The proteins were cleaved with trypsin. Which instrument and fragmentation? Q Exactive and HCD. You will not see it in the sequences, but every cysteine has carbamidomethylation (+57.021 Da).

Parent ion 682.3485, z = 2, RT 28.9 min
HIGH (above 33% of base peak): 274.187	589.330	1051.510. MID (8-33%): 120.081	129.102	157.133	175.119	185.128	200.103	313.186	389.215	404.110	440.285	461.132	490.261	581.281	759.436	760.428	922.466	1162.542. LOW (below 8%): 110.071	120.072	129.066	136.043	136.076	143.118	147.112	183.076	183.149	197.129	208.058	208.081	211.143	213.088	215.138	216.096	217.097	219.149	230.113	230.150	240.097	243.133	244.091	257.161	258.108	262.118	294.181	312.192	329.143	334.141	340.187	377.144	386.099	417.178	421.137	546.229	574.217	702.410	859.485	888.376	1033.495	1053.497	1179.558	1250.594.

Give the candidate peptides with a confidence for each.
LAQEM[+31.9898]GIVTDVR, probable

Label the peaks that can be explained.
157.133 → a2
175.119 → y1
185.128 → b2
200.103 → internal AQ
230.113 → internal QE-CO
240.097 → internal QE-H2O
257.161 → y2-NH3
258.108 → internal QE
274.187 → y2
313.186 → b3
329.143 → internal AQE
334.141 → internal M[+31.9898]GI
389.215 → y3
421.137 → internal QEM[+31.9898]
490.261 → y4
581.281 → y10-H2O(2+)
589.330 → y5
702.410 → y6
759.436 → y7
922.466 → y8
1033.495 → y9-H2O
1051.510 → y9
1162.542 → y10-NH3
1179.558 → y10
1250.594 → y11

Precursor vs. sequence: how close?
The computed m/z is 682.3479; the error is therefore +0.8 ppm.

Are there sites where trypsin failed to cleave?
The peptide contains none.

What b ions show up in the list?
b2 and b3.

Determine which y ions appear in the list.
y1, y2, y3, y4, y5, y6, y7, y8, y9, y10 and y11.